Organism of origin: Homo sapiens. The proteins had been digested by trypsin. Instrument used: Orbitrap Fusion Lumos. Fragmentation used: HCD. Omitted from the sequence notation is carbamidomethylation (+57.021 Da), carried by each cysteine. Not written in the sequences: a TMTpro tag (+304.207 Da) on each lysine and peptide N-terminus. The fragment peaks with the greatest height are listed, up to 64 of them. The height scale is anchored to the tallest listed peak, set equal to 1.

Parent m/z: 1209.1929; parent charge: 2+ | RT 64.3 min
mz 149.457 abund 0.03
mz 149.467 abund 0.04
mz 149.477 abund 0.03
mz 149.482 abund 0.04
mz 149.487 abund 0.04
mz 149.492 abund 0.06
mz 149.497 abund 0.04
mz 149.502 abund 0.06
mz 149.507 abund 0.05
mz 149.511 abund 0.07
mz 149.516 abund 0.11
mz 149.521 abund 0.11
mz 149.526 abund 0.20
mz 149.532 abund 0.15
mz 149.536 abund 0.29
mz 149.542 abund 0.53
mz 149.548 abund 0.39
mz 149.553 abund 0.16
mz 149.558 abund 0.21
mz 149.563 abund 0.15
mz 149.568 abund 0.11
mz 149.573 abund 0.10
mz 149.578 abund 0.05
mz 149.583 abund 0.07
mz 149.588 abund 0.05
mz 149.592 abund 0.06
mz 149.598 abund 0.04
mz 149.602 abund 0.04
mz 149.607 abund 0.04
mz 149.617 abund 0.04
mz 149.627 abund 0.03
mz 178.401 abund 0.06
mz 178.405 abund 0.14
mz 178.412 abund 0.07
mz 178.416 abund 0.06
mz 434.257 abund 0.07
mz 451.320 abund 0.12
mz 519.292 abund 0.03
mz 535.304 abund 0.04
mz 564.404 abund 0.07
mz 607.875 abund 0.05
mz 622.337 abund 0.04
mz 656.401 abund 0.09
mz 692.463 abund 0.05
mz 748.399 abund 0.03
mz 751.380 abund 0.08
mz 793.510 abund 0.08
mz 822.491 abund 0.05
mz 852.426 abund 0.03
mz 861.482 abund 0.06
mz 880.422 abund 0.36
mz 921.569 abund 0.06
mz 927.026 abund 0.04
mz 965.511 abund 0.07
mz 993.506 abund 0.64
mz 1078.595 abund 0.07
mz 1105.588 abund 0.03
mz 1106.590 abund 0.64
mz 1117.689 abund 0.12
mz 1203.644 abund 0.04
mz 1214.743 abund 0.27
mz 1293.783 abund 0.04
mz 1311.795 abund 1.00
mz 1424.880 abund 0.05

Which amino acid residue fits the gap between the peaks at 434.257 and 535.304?
A difference of 101.047 is observed; it matches threonine (T), residue mass 101.048.

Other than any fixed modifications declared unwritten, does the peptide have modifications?
Modifications to report: none.

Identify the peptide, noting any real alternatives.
{"ETSEELLPPPVQTQIK": "99%"}

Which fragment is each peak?
- y1, 451.320
- y2, 564.404
- y3, 692.463
- y4, 793.510
- y5, 921.569
- y7, 1117.689
- y8, 1214.743
- y8^2, 607.875
- y9, 1311.795
- y9^2, 656.401
- y10, 1424.880
- b1, 434.257
- b2, 535.304
- b3, 622.337
- b4, 751.380
- b5, 880.422
- b6, 993.506
- b7, 1106.590
- b8, 1203.644
- y9-H2O, 1293.783
- a5, 852.426
- a6, 965.511
- a7, 1078.595
- internal-PPPVQ, 519.292

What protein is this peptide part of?
NADH dehydrogenase [ubiquinone] 1 alpha subcomplex assembly factor 2 (NDUFAF2, Q8N183), residues 115 to 130.

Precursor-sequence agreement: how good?
Calculation gives m/z 1209.1928, hence an error of +0.1 ppm.

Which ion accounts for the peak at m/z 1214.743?
At m/z 1214.743: y8, corresponding to the last 8 residues (PPVQTQIK), charge 1+.